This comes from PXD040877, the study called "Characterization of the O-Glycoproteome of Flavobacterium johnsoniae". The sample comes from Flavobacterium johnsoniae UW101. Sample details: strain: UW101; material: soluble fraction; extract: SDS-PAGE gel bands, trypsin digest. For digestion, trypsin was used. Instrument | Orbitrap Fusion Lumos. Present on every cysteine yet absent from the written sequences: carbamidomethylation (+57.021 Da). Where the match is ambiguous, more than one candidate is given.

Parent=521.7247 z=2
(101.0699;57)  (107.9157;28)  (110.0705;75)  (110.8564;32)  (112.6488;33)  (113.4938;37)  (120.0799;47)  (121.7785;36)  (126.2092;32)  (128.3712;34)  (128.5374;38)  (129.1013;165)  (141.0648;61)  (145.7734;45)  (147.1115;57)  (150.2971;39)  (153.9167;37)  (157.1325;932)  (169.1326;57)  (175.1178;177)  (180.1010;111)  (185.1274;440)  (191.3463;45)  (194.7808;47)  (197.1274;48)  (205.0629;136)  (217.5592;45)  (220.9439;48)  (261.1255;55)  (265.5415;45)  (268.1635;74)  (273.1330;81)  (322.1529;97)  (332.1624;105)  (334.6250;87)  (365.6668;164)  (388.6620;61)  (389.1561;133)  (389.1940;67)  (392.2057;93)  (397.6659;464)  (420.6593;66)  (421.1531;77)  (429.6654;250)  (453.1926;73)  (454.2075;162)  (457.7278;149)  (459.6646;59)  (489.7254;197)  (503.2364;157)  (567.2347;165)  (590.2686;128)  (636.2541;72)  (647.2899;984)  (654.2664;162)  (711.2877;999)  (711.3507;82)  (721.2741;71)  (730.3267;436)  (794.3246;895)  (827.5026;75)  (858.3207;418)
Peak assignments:
ion	m/z
y1 +R	175.1178
y2 +M(ox)	322.1529
y3 +M	453.1926
y4 +N	567.2347
y5 +S	654.2664
y6 +G	711.2877
y7 +M(ox)	858.3207
y7(2+)	429.6654
b2 +AL	185.1274
b3 +M(ox)	332.1624
y3-CH4SO	389.1940
y4-CH4SO	503.2364
y5-CH4SO	590.2686
y5-H2O	636.2541
y6-CH4SO	647.2899
y7-CH4SO	794.3246
y7-CH4SO(2+)	397.6659
y7-H2O(2+)	420.6593
y7-NH3(2+)	421.1531
b3-CH4SO	268.1635
a2	157.1325
prec-CH4SO(2+)	489.7254
internal-M(ox)G	205.0629
internal-LM(ox)	261.1255
Best hit: ALM(ox)GSNMM(ox)R, 90%; alternatively ALM(ox)GSNM(ox)MR, 5%
The fragments leave the site open.
Monoisotopic mass: 1041.4406 Da
Backbone bonds with an ion: 7 of 8
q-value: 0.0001